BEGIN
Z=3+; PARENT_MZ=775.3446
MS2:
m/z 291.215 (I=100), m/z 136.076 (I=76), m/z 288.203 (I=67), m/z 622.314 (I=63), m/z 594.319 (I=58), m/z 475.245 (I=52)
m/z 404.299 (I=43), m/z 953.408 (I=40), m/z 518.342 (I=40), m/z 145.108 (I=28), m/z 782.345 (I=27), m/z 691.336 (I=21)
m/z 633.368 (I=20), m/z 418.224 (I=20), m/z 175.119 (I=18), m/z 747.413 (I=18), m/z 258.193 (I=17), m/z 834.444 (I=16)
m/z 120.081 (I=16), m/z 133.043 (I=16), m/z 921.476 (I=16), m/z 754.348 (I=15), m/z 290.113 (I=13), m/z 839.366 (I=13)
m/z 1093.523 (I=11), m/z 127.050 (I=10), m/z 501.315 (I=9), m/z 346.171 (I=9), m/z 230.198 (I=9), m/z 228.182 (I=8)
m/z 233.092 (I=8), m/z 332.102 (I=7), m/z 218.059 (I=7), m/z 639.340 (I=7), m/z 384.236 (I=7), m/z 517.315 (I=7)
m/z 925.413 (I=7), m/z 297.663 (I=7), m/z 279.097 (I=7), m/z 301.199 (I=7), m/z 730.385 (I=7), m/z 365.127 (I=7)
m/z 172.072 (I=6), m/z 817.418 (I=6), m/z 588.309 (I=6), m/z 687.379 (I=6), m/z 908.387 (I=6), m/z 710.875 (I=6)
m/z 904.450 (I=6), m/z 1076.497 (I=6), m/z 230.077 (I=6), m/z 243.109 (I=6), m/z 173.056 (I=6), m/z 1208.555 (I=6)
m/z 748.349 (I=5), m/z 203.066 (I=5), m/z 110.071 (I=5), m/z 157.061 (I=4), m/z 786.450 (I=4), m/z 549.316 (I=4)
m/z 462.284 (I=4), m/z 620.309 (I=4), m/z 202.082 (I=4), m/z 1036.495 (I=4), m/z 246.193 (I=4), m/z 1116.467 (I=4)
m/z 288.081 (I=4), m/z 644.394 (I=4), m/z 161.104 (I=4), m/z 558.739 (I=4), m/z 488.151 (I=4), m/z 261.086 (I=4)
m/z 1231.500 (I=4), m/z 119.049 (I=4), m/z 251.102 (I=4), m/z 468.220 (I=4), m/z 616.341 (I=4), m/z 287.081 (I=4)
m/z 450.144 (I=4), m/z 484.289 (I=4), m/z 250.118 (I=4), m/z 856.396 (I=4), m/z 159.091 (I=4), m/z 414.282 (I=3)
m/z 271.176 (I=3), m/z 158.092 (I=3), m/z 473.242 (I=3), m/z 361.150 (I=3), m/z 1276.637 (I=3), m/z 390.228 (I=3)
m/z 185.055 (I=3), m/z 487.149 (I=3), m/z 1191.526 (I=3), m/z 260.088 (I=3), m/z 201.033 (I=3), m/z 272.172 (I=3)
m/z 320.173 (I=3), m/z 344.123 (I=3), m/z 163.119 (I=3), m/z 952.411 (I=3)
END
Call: (+144.10)-LC(+57.02)GFC(+57.02)GNYDGDSSNDNLK(+144.10)
Certainty: secure
PTMs: an iTRAQ 4-plex tag on the N-terminus, carbamidomethylation on C2, carbamidomethylation on C5 and an iTRAQ 4-plex tag on K18
Calculated mass: 2323.0089 Da
Bond coverage: 17 of 17
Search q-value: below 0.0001
Peak identities: 120.08 imm F, 133.04 imm C(cam), 136.08 imm Y, 145.11 cleaved tag, 172.07 int(GN), 173.06 int(DG), 185.06 int(DS-H2O), 202.08 int(SN), 203.07 int(DS), 218.06 int(C(+57.02)G), 230.08 int(ND), 230.20 a1, 251.10 int(YD-CO), 258.19 b1, 260.09 int(GDS), 279.10 int(YD), 288.08 int(DGD), 291.22 y1, 332.10 int(C(+57.02)GN), 344.12 int(NDN), 365.13 int(C(+57.02)GF), 390.23 a2, 404.30 y2, 418.22 b2, 475.25 b3, 501.32 y3-NH3, 518.34 y3, 594.32 a4, 616.34 y4-NH3, 622.31 b4, 633.37 y4, 730.39 y5-NH3, 747.41 y5, 754.35 a5, 782.35 b5, 817.42 y6-NH3, 834.44 y6, 839.37 b6, 904.45 y7-NH3, 921.48 y7, 925.41 a7, 953.41 b7, 1036.50 y8, 1076.50 y9-NH3, 1093.52 y9, 1116.47 b8, 1191.53 y10-NH3, 1208.56 y10, 1231.50 b9

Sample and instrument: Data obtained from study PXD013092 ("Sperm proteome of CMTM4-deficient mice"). The sample is from Mus musculus. Conditions of this sample: material: sperm; itraq mix: Cmtm4 knockout and wild type. For digestion, trypsin was used. Data were collected on Q Exactive.